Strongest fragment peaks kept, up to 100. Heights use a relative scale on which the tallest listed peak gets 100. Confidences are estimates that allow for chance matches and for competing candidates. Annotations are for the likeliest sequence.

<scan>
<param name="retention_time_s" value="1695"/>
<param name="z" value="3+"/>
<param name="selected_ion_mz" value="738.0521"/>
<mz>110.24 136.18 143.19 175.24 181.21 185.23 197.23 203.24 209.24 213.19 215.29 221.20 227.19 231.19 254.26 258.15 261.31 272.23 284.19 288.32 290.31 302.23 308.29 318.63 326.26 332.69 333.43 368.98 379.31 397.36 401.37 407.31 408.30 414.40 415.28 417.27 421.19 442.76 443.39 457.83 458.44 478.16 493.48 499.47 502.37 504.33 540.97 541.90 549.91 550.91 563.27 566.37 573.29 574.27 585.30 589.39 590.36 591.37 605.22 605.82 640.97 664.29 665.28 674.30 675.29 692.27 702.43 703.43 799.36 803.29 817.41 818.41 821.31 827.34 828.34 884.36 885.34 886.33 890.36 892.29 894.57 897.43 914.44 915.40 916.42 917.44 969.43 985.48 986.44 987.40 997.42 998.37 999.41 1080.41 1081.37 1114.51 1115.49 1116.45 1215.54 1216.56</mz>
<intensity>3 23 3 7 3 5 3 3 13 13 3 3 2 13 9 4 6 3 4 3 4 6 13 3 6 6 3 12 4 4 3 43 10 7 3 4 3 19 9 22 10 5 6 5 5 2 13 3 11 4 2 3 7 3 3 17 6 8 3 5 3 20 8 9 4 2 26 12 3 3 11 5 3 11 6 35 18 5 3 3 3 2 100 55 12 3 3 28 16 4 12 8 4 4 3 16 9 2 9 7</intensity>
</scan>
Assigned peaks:
401.37: y3+
502.37: y4+
589.39: y5+
702.43: y6+
817.41: y7+
914.44: y8+
457.83: y8++
985.48: y9+
1114.51: y10+
1215.54: y11+
209.24: b2+
308.29: b3+
407.31: b4+
504.33: b5+
664.29: b6+
827.34: b7+
884.36: b8+
442.76: b8++
997.42: b9+
549.91: b10++
540.97: b10-H2O++
136.18: immonium Y
408.30: b4+ isotope
590.36: y5+ isotope
665.28: b6+ isotope
703.43: y6+ isotope
818.41: y7+ isotope
828.34: b7+ isotope
885.34: b8+ isotope
915.40: y8+ isotope
986.44: y9+ isotope
998.37: b9+ isotope
1115.49: y10+ isotope
1216.56: y11+ isotope
Possible sequences:
- HAVVPC[+57.0215]YGLTEAPDISTIIR, 0.99
Elemental formula: C98H158N26O30S; Theoretical neutral mass: 2211.1358 Da; Precursor mass error: -0.6 ppm; Explained intensity: 67%; Cleavages seen: 16 of 19; Observed mass: 2211.134 Da

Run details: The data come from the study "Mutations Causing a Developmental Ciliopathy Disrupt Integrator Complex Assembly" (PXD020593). Species listed for the study: Drosophila melanogaster and Homo sapiens. The sample: strain: S2. Digest: trypsin. The measurements were made on Orbitrap Fusion. Fragment tolerance: 0.5 m/z.